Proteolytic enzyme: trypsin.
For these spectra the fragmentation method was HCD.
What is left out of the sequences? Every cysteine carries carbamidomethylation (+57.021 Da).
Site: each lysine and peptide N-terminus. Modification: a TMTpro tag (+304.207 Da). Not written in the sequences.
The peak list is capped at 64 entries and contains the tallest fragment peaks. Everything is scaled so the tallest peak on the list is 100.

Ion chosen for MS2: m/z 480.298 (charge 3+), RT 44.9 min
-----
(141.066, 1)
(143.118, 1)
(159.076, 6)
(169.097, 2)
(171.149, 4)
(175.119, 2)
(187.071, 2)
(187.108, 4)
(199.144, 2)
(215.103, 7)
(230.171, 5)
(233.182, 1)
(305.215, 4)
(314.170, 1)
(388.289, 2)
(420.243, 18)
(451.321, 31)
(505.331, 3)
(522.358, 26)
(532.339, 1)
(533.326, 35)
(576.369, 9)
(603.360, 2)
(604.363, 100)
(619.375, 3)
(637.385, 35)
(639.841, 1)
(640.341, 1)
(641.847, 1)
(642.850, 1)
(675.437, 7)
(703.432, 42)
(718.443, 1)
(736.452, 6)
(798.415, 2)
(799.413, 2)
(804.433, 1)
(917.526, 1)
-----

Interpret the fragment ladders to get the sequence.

With m/z 480.298 and charge 3+, the precursor has a neutral mass of 1437.872 Da.

y ladder as read from the C-terminus, with water plus a proton (19.018) as the base:
y1 451.321: +432.303 = K(+304.21)
y2 522.358: +71.037 = A
y3 637.385: +115.027 = D
y4 736.452: +99.067 = V
How far from the last y ion to MH+? 702.43 = residues left unassigned

b series, read from the N-terminus, starting from a proton (1.007):
b1 420.243: +419.236 = D with the terminal +304.21
b2 533.326: +113.083 = L/I
b3 604.363: +71.037 = A
b4 703.432: +99.069 = V
b6 917.526: +214.094 = perhaps D + V (order unknown)
Last b ion to whole peptide (MH+, less water): 503.34 = perhaps A + K(+304.21) (order unknown)

The peptide matched here is DLAVVDAK; its mass is calculated as 1437.869 Da. Caveat: nothing in these steps tells L from I.

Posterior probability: 99%
Annotation: 159.076: internal DA-CO | 171.149: internal VV-CO | 187.071: internal DA | 187.108: internal VD-CO | 199.144: internal VV | 215.103: internal VD | 305.215: cleaved tag | 314.170: internal VVD | 420.243: b1 | 451.321: y1 | 505.331: a2 | 522.358: y2 | 533.326: b2 | 576.369: a3 | 604.363: b3 | 619.375: y3-H2O | 637.385: y3 | 675.437: a4 | 703.432: b4 | 718.443: y4-H2O | 736.452: y4 | 917.526: b6